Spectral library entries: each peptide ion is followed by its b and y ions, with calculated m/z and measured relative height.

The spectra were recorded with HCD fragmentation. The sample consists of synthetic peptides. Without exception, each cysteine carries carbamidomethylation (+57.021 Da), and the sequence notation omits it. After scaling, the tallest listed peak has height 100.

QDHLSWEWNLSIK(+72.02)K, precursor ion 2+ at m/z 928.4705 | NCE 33
147.113 30 y1
244.093 3 b2
347.229 100 y2
381.152 57 b3
460.313 21 y3
494.236 15 b4
541.738 2 b8++
547.345 40 y4
581.268 10 b5
598.760 5 b9++
660.429 15 y5
738.398 12 y11++
755.360 3 b12++
767.347 5 b6
774.472 16 y6
806.928 13 y12++
855.418 9 b13++
896.390 13 b7
960.551 23 y7
1082.469 8 b8
1089.594 22 y8
1196.512 10 b9
1275.673 18 y9
1309.596 5 b10
1362.705 48 y10
1396.628 5 b11
1475.789 19 y11
1509.712 6 b12
1612.848 3 y12

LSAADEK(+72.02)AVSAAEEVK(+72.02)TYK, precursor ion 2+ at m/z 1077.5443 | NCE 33
147.113 19 y1
201.123 10 b2
272.160 17 b3
310.176 12 y2
411.224 25 y3
458.225 11 b5
587.267 39 b6
611.340 43 y4
710.408 31 y5
787.383 9 b7
839.451 20 y6
858.420 16 b8
968.494 18 y7
1039.531 22 y8
1110.568 49 y9
1197.600 100 y10
1296.668 58 y11
1367.705 59 y12
1567.821 27 y13

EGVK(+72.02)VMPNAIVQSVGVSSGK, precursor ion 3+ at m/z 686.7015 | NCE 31
147.113 100 y1
187.071 10 b2
204.134 9 y2
286.140 9 b3
291.166 28 y3
358.686 1 b6++
378.198 41 y4
407.212 3 b7++
464.234 13 b8++
474.261 7 y10++
477.267 3 y5
486.256 14 b4
499.752 22 b9++
534.288 57 y6
556.294 7 b10++
585.324 24 b5
605.829 2 b11++
633.357 16 y7
671.870 1 y14++
716.365 36 b6
720.389 37 y8
791.419 3 b15++
813.417 1 b7
848.447 35 y9
927.460 28 b8
936.517 4 y18++
947.516 64 y10
956.496 1 b19++
998.498 33 b9
1060.600 10 y11
1111.582 5 b10
1131.637 5 y12
1210.650 1 b11
1342.733 2 y14

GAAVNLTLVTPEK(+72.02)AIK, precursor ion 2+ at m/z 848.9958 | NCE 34
129.066 10 b2
147.113 15 y1
200.103 64 b3
260.197 14 y2
299.171 12 b4
331.234 7 y3
413.214 5 b5
526.298 12 b6
531.350 31 y4
627.346 5 b7
660.393 6 y5
740.430 7 b8
757.445 100 y6
858.493 80 y7
957.562 72 y8
1070.646 56 y9
1171.693 87 y10
1284.777 25 y11
1398.820 30 y12

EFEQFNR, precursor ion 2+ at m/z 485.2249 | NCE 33
175.119 100 y1
277.118 14 b2
289.162 50 y2
436.230 89 y3
564.289 83 y4
693.331 91 y5

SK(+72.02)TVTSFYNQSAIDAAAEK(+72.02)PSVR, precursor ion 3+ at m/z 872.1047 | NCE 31
175.119 30 y1
181.113 1 y3++
274.187 5 y2
288.155 41 b2
338.679 1 b6++
361.219 7 y3
389.203 37 b3
412.213 5 b7++
429.738 1 y7++
458.272 100 y4
465.256 1 y8++
488.271 18 b4
500.775 1 y9++
550.767 2 b9++
589.319 13 b5
614.796 5 b10++
658.312 6 b11++
658.388 43 y5
693.830 1 b12++
750.372 3 b13++
787.431 55 y6
823.420 7 b7
858.468 60 y7
878.923 2 b16++
929.505 32 y8
1000.542 25 y9
1079.021 1 b19++
1100.526 2 b9
1113.556 1 y20++
1115.569 58 y10
1220.598 1 b22++
1228.584 1 b10
1228.653 20 y11
1299.690 3 y12
1386.654 1 b12
1386.722 5 y13
1514.781 1 y14
1628.824 1 y15
1685.802 1 b15

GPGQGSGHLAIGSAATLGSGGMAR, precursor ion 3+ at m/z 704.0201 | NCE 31
155.081 11 b2
175.119 9 y1
212.103 4 b3
246.156 3 y2
289.639 1 y6++
318.150 1 y7++
339.651 2 b8++
340.162 9 b4
374.692 2 y8++
377.197 1 y3
396.193 4 b9++
397.183 3 b5
425.216 1 y9++
431.712 10 b10++
434.218 6 y4
460.735 1 y10++
488.254 7 b11++
491.239 16 y5
516.765 3 b12++
560.281 11 b13++
568.280 1 y13++
578.271 24 y6
595.799 6 b14++
631.318 6 b15++
635.293 100 y7
660.340 1 y15++
678.295 4 b8
681.842 4 b16++
716.882 1 y16++
748.377 28 y8
766.894 1 b18++
785.412 1 y17++
791.379 5 b9
810.410 1 b19++
813.923 1 y18++
838.921 1 b20++
849.425 34 y9
857.439 1 y19++
862.417 12 b10
867.432 1 b21++
885.949 1 y20++
920.462 19 y10
932.952 1 b22++
968.471 1 b23++
975.501 10 b11
978.489 1 y22++
991.499 5 y11
1032.522 4 b12
1078.531 3 y12
1119.554 4 b13
1135.552 11 y13
1190.591 4 b14
1248.636 2 y14
1261.628 3 b15
1319.674 2 y15
1362.676 2 b16
1432.758 1 y16
1713.870 1 y19

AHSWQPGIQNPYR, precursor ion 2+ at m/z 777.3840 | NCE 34
175.119 10 y1
209.103 64 b2
296.135 28 b3
435.235 7 y3
482.215 3 b4
549.278 2 y4
610.273 9 b5
677.337 4 y5
741.865 3 y12++
790.421 1 y6
847.442 5 y7
877.432 1 b8
944.495 100 y8
1072.553 22 y9
1258.633 30 y10
1345.665 51 y11

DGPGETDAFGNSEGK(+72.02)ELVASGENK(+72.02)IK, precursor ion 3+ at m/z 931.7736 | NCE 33
147.113 10 y1
173.056 1 b2
260.197 6 y2
270.108 1 b3
327.130 4 b4
424.230 1 y7++
456.173 10 b5
460.313 9 y3
557.220 6 b6
574.356 18 y4
672.247 5 b7
703.398 6 y5
743.284 16 b8
760.420 39 y6
832.340 2 b16++
847.452 62 y7
890.353 22 b9
918.489 100 y8
947.374 4 b10
1017.557 46 y9
1061.417 6 b11
1130.642 20 y10
1148.449 5 b12
1259.684 15 y11
1277.492 8 b13
1334.513 10 b14
1516.822 3 y13
1534.629 2 b15
1663.672 5 b16

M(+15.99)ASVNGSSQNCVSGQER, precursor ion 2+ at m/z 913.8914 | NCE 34
219.080 100 b2
489.242 56 y4
576.274 67 y5
1308.560 47 y12

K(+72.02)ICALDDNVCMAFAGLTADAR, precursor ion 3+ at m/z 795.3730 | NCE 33
175.119 15 y1
181.095 2 y3++
246.156 68 y2
314.207 11 b2
361.183 7 y3
432.220 11 y4
533.268 30 y5
646.352 15 y6
703.373 100 y7
774.410 74 y8
921.479 69 y9
992.516 51 y10
1123.556 29 y11

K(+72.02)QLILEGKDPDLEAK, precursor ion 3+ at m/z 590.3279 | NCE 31
147.113 100 y1
218.150 52 y2
329.182 30 b2
334.721 1 b5++
336.682 3 y6++
347.193 5 y3
442.266 18 b3
460.277 5 y4
486.753 4 y9++
549.314 3 b9++
551.275 6 y10++
555.350 13 b4
607.817 9 y11++
655.354 1 b11++
664.359 8 y12++
668.434 1 b5
672.356 32 y6
720.901 21 y13++
776.417 11 b13++
784.930 4 y14++
797.477 2 b6
915.478 4 y8
972.500 6 y9
1101.542 5 y10
1214.626 2 y11
1309.700 1 b11
1327.710 1 y12

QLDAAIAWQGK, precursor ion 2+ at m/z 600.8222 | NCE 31
147.113 13 y1
204.134 17 y2
242.150 15 b2
332.193 14 y3
351.700 3 y6++
357.177 100 b3
428.214 2 b4
480.251 5 y9++
499.251 5 b5
518.272 20 y4
589.309 44 y5
612.335 1 b6
683.372 1 b7
702.393 25 y6
773.430 20 y7
844.468 11 y8
869.452 1 b8
959.495 16 y9
1072.579 3 y10